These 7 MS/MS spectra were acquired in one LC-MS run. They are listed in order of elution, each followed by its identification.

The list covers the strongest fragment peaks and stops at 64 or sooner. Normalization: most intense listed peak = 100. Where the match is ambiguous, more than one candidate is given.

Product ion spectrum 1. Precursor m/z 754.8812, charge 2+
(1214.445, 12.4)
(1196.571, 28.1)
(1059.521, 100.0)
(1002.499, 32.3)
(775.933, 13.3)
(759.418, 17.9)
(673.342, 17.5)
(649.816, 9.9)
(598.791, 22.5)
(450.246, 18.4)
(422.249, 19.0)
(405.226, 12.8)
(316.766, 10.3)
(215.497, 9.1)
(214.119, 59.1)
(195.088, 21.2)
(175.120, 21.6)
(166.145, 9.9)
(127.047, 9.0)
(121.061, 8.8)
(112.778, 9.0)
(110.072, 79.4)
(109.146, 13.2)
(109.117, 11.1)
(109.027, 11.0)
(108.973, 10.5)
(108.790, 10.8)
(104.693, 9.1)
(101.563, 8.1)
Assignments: 175.120 [y1 +R] | 759.418 [y8] | 1002.499 [y11 +GGE] | 1059.521 [y12 +G] | 1196.571 [y13 +H] | 598.791 [y13^2+] | 214.119 [b2 +VN] | 450.246 [b4 +VH] | 422.249 [a4] | 195.088 [int(HG)] | 110.072 [immonium H]
Top candidate: VNVHGGGETGQAGAVR, probability 0.90
Mods: none | Molecular formula: C61H101N23O22 | Calculated monoisotopic mass: 1507.7492 Da

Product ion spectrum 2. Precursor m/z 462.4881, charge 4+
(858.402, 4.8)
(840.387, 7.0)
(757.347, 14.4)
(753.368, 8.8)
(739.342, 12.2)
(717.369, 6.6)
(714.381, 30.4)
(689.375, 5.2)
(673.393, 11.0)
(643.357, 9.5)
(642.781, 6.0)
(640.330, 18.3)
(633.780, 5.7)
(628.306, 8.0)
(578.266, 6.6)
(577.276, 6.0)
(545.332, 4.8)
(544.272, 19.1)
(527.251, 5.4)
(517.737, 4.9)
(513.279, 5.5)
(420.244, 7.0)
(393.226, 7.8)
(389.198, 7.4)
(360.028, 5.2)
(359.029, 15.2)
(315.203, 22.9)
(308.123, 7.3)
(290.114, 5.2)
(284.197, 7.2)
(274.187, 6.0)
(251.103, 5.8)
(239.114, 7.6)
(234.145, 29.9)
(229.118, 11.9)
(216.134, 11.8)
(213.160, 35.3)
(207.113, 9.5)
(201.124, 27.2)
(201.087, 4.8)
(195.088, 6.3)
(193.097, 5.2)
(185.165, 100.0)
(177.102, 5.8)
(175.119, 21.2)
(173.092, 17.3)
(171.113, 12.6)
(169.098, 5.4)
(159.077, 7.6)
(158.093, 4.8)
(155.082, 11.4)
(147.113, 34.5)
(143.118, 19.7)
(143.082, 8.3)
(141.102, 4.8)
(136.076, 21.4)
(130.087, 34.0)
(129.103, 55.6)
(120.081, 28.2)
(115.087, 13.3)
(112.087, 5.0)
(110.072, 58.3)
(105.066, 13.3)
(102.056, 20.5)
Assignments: 147.113 [y1 +K] | 234.145 [y2 +S] | 420.244 [y4 +SV] | 640.330 [y6 +GY] | 389.198 [y7^2+ +H] | 753.368 [y14^2+] | 213.160 [b2 +LV] | 129.103 [y1-H2O] | 130.087 [y1-NH3] | 216.134 [y2-H2O] | 315.203 [y3-H2O] | 185.165 [a2] | 159.077 [int(AS)] | 173.092 [int(EA-CO)] | 195.088 [int(HG)] | 201.087 [int(EA)] | 201.124 [int(VE-CO)] | 229.118 [int(VE)] | 239.114 [int(TH)] | 251.103 [int(YS)] | 290.114 [int(GYS-H2O)] | 308.123 [int(GYS)] | 102.056 [immonium E] | 110.072 [immonium H] | 112.087 [immonium R-NH3] | 136.076 [immonium Y]
Top candidate: LVEASTRPDTHGYSVSK, probability 0.90
Mods: none | Molecular formula: C79H127N23O28 | Calculated monoisotopic mass: 1845.9221 Da

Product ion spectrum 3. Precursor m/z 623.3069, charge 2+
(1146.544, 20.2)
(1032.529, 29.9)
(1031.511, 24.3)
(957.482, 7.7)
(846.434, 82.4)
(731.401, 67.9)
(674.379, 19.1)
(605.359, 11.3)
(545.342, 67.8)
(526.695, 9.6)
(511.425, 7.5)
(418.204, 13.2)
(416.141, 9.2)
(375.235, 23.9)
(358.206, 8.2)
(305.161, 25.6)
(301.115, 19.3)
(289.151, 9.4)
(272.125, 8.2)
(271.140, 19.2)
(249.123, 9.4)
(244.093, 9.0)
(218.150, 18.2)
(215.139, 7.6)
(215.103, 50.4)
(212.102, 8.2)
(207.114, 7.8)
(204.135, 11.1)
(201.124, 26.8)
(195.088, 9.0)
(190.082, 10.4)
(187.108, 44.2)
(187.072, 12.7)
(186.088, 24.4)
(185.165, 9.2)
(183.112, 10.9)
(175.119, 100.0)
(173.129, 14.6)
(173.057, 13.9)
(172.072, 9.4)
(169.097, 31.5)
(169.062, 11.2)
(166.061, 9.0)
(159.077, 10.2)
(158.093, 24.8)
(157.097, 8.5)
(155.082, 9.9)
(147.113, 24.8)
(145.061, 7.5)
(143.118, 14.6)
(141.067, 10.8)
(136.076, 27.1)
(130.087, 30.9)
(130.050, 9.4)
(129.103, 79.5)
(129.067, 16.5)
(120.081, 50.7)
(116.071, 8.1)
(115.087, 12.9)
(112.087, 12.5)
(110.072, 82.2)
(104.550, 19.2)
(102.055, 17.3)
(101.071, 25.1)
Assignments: 175.119 [y1 +R] | 375.235 [y3 +TV] | 545.342 [y5 +GL] | 674.379 [y6 +E] | 731.401 [y7 +G] | 846.434 [y8 +D] | 1031.511 [y10 +GQ] | 1146.544 [y11 +D] | 215.103 [b2 +VD] | 272.125 [b3 +G] | 158.093 [y1-NH3] | 358.206 [y3-NH3] | 187.108 [a2] | 244.093 [int(GEG)] | 301.115 [int(DGQ)] | 416.141 [int(DGQD)] | 101.071 [immonium Q] | 102.055 [immonium E] | 112.087 [immonium R-NH3]
Top candidate: VDGQDGEGLTVR, probability 0.99
Mods: none | Molecular formula: C50H84N16O21 | Calculated monoisotopic mass: 1244.5997 Da

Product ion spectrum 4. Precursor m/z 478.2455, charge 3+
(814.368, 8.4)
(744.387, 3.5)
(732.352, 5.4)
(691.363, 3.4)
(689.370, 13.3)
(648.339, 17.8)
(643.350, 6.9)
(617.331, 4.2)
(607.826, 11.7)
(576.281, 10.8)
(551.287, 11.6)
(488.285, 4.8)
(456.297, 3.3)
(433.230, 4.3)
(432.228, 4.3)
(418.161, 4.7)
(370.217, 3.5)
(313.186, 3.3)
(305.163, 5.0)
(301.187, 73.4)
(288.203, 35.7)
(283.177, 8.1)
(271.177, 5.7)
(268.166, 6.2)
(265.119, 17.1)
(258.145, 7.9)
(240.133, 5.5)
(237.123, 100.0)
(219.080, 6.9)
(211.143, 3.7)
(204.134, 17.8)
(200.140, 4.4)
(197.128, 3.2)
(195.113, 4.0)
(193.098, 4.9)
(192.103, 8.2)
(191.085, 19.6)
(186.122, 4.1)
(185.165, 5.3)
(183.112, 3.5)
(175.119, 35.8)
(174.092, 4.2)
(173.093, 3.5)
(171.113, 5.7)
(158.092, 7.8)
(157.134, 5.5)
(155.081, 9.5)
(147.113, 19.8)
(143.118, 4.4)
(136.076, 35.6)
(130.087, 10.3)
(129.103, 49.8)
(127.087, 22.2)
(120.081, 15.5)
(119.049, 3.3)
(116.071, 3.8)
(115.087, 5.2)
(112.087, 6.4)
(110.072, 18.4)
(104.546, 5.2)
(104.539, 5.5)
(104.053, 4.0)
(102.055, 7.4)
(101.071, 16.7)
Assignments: 175.119 [y1 +R] | 288.203 [y2 +I] | 488.285 [y4 +AE] | 617.331 [y5 +E] | 732.352 [y6 +D] | 551.287 [y10^2+] | 607.826 [y11^2+ +L] | 643.350 [y12^2+ +A] | 219.080 [b2 +M(+15.99)A] | 158.092 [y1-NH3] | 271.177 [y2-NH3] | 155.081 [b2-CH4SO] | 268.166 [b3-CH4SO] | 191.085 [a2] | 370.217 [int(GGVR)] | 102.055 [immonium E] | 104.053 [immonium M] | 112.087 [immonium R-NH3]
Top candidate: M(+15.99)ALGGVRDEAEIR, probability 0.99
Mods: oxidation on M1 | Molecular formula: C58H101N19O21S | Calculated monoisotopic mass: 1431.7140 Da

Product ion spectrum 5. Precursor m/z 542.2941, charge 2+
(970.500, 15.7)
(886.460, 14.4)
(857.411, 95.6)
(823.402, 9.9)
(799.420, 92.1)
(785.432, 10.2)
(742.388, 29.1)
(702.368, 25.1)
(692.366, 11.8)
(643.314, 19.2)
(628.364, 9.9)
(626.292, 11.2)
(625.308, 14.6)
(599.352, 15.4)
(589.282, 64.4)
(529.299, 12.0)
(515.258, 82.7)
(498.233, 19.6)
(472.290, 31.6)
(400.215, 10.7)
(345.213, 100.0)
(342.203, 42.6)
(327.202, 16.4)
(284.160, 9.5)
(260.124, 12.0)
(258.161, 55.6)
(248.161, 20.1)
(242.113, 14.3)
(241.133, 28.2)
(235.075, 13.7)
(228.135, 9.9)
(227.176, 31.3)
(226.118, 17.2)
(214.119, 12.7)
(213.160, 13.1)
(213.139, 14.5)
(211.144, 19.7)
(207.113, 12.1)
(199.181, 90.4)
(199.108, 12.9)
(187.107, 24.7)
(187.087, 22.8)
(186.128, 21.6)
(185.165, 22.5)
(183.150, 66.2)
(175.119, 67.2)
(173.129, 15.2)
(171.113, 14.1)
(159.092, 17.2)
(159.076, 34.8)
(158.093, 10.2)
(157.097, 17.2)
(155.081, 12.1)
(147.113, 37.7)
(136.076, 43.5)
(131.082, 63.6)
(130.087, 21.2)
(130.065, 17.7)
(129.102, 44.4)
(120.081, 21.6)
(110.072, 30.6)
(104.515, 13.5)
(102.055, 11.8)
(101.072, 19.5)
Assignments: 175.119 [y1 +R] | 515.258 [y4 +PQD] | 643.314 [y5 +Q] | 742.388 [y6 +V] | 857.411 [y7 +D] | 970.500 [y8 +L] | 227.176 [b2 +LL] | 342.203 [b3 +D] | 158.093 [y1-NH3] | 498.233 [y4-NH3] | 625.308 [y5-H2O] | 626.292 [y5-NH3] | 199.181 [a2] | 101.072 [immonium Q]
Top candidate: LLDVQPQDR, probability 0.99
Mods: none | Molecular formula: C46H78N14O16 | Calculated monoisotopic mass: 1082.5720 Da

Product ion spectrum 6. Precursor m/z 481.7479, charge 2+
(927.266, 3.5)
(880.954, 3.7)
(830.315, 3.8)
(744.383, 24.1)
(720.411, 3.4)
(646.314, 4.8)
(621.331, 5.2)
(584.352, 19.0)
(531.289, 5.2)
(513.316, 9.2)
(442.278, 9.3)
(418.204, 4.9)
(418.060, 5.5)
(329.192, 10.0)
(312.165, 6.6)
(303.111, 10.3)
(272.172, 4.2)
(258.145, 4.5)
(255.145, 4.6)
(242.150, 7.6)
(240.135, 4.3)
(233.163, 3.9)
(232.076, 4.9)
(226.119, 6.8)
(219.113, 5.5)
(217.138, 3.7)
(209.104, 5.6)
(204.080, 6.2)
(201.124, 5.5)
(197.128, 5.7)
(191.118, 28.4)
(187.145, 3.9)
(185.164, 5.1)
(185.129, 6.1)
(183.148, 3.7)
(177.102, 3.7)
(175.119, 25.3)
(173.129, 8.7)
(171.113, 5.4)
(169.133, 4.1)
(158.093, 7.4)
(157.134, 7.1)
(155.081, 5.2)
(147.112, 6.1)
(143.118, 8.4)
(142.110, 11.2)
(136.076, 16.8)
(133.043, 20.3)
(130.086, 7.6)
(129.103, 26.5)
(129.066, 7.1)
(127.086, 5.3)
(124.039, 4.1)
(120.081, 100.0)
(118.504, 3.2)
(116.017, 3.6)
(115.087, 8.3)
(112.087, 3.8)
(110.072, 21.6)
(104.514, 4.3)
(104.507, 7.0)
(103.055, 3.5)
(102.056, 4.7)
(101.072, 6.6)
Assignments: 175.119 [y1 +R] | 272.172 [y2 +P] | 329.192 [y3 +G] | 442.278 [y4 +L] | 513.316 [y5 +A] | 584.352 [y6 +A] | 744.383 [y7 +C(+57.02)] | 219.113 [b2 +AF] | 158.093 [y1-NH3] | 255.145 [y2-NH3] | 312.165 [y3-NH3] | 191.118 [a2] | 127.086 [int(GP-CO)] | 143.118 [int(LG-CO)] | 155.081 [int(GP)] | 157.134 [int(AL-CO)] | 171.113 [int(LG)] | 185.129 [int(AL)] | 204.080 [int(C(+57.02)A-CO)] | 232.076 [int(C(+57.02)A)] | 242.150 [int(ALG)] | 303.111 [int(C(+57.02)AA)] | 112.087 [immonium R-NH3] | 120.081 [immonium F] | 133.043 [immonium C(cam)]
Top candidate: AFC(+57.02)AALGPR, probability 0.99
Mods: carbamidomethylation on C3 | Molecular formula: C42H67N13O11S | Calculated monoisotopic mass: 961.4804 Da

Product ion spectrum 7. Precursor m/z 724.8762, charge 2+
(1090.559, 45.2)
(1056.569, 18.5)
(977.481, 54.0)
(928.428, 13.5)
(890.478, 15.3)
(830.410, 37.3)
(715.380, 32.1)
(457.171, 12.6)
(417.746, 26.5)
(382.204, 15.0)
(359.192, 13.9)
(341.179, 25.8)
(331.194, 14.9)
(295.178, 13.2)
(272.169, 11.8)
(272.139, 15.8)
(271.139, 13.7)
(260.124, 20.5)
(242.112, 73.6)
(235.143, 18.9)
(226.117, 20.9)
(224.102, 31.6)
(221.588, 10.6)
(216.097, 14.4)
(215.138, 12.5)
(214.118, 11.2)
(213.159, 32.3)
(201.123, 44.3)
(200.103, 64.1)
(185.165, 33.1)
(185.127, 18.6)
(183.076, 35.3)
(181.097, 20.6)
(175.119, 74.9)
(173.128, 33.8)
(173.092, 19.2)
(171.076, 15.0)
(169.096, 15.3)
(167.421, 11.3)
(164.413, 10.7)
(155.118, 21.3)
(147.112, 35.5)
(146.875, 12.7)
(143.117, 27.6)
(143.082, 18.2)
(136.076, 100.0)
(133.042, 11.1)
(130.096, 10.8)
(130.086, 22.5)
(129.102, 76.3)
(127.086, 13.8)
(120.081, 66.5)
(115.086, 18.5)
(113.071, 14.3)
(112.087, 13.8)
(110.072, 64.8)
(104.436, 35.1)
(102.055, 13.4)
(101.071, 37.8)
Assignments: 175.119 [y1 +R] | 715.380 [y6] | 830.410 [y7 +D] | 977.481 [y8 +F] | 1090.559 [y9 +I] | 260.124 [b3 +AST] | 359.192 [b4 +V] | 242.112 [b3-H2O] | 341.179 [b4-H2O] | 101.071 [immonium Q] | 112.087 [immonium R-NH3] | 120.081 [immonium F]
Top candidate: ASTVIFDNVAQQR, probability 0.99
Mods: none | Molecular formula: C62H101N19O21 | Calculated monoisotopic mass: 1447.7419 Da

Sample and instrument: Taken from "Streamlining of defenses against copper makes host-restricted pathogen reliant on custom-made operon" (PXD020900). Organism of origin: Bordetella bronchiseptica. Recorded for this sample: material: cells; medium: Stainer-Scholte medium. The enzyme used for digestion was trypsin. Analysis was carried out on Q Exactive.